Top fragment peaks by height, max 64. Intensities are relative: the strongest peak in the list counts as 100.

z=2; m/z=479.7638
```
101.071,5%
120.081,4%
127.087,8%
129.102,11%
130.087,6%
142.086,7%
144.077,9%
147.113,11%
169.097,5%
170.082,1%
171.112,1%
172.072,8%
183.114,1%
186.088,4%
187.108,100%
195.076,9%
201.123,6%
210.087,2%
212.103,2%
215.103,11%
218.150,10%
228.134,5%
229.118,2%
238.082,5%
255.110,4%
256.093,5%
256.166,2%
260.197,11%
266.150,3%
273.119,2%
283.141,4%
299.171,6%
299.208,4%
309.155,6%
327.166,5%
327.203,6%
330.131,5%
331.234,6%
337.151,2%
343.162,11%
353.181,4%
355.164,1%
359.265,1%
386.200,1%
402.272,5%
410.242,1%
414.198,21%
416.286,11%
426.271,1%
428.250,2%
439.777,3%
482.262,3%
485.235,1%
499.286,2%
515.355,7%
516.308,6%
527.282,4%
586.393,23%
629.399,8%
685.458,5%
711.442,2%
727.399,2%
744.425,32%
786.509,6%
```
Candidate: DVDLNALAK [almost certain]
Modified residues: none
Matched intensity: 57%
Backbone bonds with an ion: 6 of 8
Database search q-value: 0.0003
Measured neutral mass: 957.513 Da
Stretches of unproven order: D1-V2, L4-N5
Interpreted peaks:
147.113,y1
218.150,y2
331.234,y3
402.272,y4
629.399,y6
744.425,y7
215.103,b2
330.131,b3
129.102,y1-H2O
130.087,y1-NH3
201.123,y2-NH3
499.286,y5-NH3
727.399,y7-NH3
187.108,a2
186.088,internal NA
228.134,internal LN
229.118,internal DL
256.166,internal ALA
299.171,internal LNA
343.162,internal DLN
414.198,internal DLNA

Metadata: The enzyme used for digestion was trypsin. Measurements were performed with Q Exactive as the instrument.